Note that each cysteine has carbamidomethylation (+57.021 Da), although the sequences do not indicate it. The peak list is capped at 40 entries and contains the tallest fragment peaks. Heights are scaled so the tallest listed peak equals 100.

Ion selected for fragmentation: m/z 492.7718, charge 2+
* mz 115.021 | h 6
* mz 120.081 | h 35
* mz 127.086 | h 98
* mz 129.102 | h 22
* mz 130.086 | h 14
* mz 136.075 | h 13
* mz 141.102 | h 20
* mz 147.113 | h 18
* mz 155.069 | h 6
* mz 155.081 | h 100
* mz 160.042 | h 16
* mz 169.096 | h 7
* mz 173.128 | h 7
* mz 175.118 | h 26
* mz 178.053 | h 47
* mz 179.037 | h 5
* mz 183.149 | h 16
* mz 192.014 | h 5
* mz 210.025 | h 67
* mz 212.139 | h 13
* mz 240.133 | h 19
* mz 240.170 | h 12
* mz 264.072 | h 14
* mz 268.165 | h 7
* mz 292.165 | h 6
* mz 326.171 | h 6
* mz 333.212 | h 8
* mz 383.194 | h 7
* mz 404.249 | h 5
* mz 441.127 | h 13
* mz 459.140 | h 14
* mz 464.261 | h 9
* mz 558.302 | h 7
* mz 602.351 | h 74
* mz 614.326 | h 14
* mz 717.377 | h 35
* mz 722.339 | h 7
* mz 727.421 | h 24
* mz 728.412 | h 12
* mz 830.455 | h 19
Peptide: GPIDPTASVK, 0.99
Theoretical neutral mass: 983.5288 Da | Precursor mass error: +0.3 ppm | Intensity explained: 51% | Cleavages seen: 7 of 9 | Order not shown by the fragments: P5-T6, S8-V9
Peaks accounted for:
* 147.11 = y1
* 333.21 = y3
* 404.25 = y4
* 602.35 = y6
* 717.38 = y7
* 830.46 = y8
* 464.26 = y9^2
* 155.08 = b2
* 268.17 = b3
* 383.19 = b4
* 129.10 = y1-18
* 130.09 = y1-17
* 127.09 = a2
* 240.17 = a3
* 326.17 = PID internal

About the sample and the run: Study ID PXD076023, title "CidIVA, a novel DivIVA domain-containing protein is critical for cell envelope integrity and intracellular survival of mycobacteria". Experimental condition: organism: Mycobacterium smegmatis; material: cell lysate immunoprecipitate; treatment: anti-FLAG pull-down; time: 12 h growth. The peptides result from digestion with trypsin. Peptides were fragmented with HCD and the spectra were recorded on orbitrap.